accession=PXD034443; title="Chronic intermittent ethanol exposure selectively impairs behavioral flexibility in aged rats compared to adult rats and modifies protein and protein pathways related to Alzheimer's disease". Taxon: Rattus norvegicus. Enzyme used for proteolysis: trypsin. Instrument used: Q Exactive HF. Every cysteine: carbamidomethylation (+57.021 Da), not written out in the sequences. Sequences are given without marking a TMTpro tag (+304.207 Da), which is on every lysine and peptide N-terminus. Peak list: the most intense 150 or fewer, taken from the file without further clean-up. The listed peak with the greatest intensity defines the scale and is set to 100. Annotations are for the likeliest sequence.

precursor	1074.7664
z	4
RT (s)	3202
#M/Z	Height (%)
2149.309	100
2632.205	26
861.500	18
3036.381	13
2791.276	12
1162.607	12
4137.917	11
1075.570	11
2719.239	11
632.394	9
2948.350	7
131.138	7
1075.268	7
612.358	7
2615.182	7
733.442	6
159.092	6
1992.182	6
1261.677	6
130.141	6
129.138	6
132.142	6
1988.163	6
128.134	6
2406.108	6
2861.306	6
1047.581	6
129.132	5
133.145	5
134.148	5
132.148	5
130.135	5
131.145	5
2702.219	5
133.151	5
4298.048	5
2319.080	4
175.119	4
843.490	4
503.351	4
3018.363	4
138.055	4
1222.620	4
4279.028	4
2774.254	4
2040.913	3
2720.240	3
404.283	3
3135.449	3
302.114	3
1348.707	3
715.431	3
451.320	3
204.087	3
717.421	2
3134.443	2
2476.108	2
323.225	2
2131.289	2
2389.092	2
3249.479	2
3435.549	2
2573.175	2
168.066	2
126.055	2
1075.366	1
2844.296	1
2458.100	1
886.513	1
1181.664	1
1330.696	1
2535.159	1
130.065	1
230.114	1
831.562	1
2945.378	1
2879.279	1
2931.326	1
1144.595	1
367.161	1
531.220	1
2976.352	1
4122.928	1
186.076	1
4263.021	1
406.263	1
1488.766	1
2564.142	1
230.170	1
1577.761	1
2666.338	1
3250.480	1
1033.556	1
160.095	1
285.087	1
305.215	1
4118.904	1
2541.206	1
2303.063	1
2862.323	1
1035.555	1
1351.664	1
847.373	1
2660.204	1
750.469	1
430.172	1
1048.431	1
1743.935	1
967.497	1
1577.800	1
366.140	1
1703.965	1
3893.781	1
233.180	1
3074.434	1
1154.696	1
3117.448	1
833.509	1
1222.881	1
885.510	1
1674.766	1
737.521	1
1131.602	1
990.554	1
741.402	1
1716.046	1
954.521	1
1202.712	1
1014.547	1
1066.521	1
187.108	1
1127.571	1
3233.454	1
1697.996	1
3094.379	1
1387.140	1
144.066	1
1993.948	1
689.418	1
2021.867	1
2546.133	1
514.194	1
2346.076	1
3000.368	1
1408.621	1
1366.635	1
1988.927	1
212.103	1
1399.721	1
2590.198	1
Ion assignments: y1 +R = 175.119, y5 = 612.358, y6 +E = 741.402, y8 +PE = 967.497, y11 +PAS = 1222.620, y12 +E = 1351.664, y14 +PE = 1577.761, y20 = 2319.080, y21 +S = 2406.108, y22 +E = 2535.159, y23 +P = 2632.205, y24 +S = 2719.239, y26 +AA = 2861.306, y27 +S = 2948.350, y29 +VS = 3134.443, y30 +D = 3249.479, y31 +W = 3435.549, b1 +V = 404.283, b2 +V = 503.351, b3 +E = 632.394, b4 +T = 733.442, b5 +Q = 861.500, b6 +W = 1047.581, b7 +D = 1162.607, b8 +V = 1261.677, b9 +S = 1348.707, b12 +SAA = 1577.800, b24 = 2945.378, b25 +E = 3074.434, y21-NH3 = 2389.092, y23-NH3 = 2615.182, y25-NH3^2 = 1387.140, y26-NH3 = 2844.296, y27-NH3 = 2931.326, y28-NH3 = 3018.363, b4-H2O = 715.431, b5-H2O = 843.490, b7-H2O = 1144.595, b9-H2O = 1330.696, b11-H2O = 1488.766, a5 = 833.509, internal VS = 187.108, internal TQ-H2O = 212.103, internal TQ = 230.114, internal WD = 302.114, internal QWD = 430.172, internal TQWD = 531.220, W immonium = 159.092, whole tag = 305.215, reporter = 128.134, reporter = 129.132, reporter = 129.138, reporter = 130.135, reporter = 130.141, reporter = 131.138, reporter = 131.145, reporter = 132.142, reporter = 132.148, reporter = 133.145, reporter = 133.151, reporter = 134.148, W immonium isotope = 160.095, y24 isotope = 2720.240, y26 isotope = 2862.323, y29 isotope = 3135.449, y30 isotope = 3250.480
Candidate peptides: {"VVETQWDVSSAASPESPQECARPEEPASPEEPPSRR": "99%"}
Modified residues: only the fixed ones
Chemical formula: C175[13C]7H284N50[15N]2O66S
Monoisotopic mass: 4295.0361 Da
Share of listed intensity explained: 51%
Bonds covered: 22 of 35
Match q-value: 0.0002
Species: Rattus norvegicus